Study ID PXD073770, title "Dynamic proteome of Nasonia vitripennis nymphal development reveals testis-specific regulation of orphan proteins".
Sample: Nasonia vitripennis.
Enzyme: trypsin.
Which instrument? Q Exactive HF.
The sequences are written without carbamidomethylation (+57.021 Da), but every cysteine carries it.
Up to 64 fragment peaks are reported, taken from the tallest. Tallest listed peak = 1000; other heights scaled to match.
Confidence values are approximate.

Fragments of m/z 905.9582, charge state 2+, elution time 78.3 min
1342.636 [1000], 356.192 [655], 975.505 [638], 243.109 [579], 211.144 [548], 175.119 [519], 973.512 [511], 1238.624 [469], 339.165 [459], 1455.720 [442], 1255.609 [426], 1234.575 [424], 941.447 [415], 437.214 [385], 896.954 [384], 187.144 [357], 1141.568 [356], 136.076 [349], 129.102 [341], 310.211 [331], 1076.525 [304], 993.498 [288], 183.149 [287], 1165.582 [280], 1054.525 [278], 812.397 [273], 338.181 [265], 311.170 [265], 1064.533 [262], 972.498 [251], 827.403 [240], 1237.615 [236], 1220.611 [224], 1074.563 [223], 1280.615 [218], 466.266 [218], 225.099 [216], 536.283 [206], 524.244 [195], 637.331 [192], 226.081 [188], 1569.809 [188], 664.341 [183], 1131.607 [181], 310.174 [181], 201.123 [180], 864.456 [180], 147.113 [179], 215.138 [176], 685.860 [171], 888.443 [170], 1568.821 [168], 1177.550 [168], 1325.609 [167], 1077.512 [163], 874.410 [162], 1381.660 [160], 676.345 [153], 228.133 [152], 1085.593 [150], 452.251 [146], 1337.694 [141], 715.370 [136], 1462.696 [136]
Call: QNLLSNSLNYQVFDR
Estimated confidence: 0.99
PTMs: none; Molecular formula: C79H123N23O26; Error: +0.5 ppm; Bond coverage: 12 of 14; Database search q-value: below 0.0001
Identified fragments: Imm-Y at 136.076; y1 at 175.119; internal LS at 201.123; b2-H2O at 225.099; b2-NH3 at 226.081; internal NL at 228.133; b2 at 243.109; b3-H2O at 338.181; b3-NH3 at 339.165; b3 at 356.192; y3 at 437.214; b4-NH3 at 452.251; y4 at 536.283; y5 at 664.341; y6 at 827.403; prec-H2O 2+ at 896.954; y7 at 941.447; y8 at 1054.525; y9 at 1141.568; y10 at 1255.609; y11-NH3 at 1325.609; y11 at 1342.636; y12 at 1455.720